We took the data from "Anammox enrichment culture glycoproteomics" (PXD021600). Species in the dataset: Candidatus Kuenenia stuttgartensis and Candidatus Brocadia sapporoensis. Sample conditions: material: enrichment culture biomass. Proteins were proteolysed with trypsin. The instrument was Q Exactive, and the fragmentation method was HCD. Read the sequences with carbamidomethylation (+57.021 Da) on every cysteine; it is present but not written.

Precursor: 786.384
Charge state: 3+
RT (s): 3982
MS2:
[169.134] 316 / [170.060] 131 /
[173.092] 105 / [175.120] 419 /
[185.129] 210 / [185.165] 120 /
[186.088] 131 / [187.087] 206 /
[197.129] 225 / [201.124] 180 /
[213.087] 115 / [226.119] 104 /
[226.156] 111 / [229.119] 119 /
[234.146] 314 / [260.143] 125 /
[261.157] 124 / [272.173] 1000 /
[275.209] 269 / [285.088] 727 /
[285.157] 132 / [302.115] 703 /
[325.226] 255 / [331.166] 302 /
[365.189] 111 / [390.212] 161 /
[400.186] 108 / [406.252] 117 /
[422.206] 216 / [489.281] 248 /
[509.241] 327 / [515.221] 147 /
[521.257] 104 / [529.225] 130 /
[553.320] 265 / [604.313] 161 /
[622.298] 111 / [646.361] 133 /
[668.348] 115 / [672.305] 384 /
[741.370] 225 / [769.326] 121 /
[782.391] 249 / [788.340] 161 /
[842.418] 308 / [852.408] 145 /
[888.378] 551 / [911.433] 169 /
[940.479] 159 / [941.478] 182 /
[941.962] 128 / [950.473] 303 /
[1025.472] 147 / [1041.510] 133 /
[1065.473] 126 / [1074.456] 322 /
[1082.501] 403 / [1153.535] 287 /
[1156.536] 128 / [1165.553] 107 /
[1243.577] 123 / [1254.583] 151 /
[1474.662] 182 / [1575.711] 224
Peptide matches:
#1 GVWDPVKTGYTAGNENDFMKK, 99%
Mods: none; Chemical formula: C105H157N27O33S; Calculated monoisotopic mass: 2356.1158 Da; Intensity explained: 28%; Backbone bonds with an ion: 15 of 20; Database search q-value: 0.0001; Protein match: Nitrite oxidoreductase subunit A (narG, Q1PZD8); Location: 1117-1137; Species: Kuenenia stuttgartiensis
Fragment ions: y2 (275.21), internal PVK (325.23), y3 (406.25), y4 (553.32), internal PVKTGY (646.36), y5 (668.35), y6 (782.39), y15^2+ (852.41), y7 (911.43), b9 (940.48), y17-H2O^2+ (941.48), y17-NH3^2+ (941.96), y17^2+ (950.47), y8 (1025.47), y9-NH3 (1065.47), y9 (1082.50), y10 (1153.54), y11 (1254.58), y13 (1474.66), y14 (1575.71)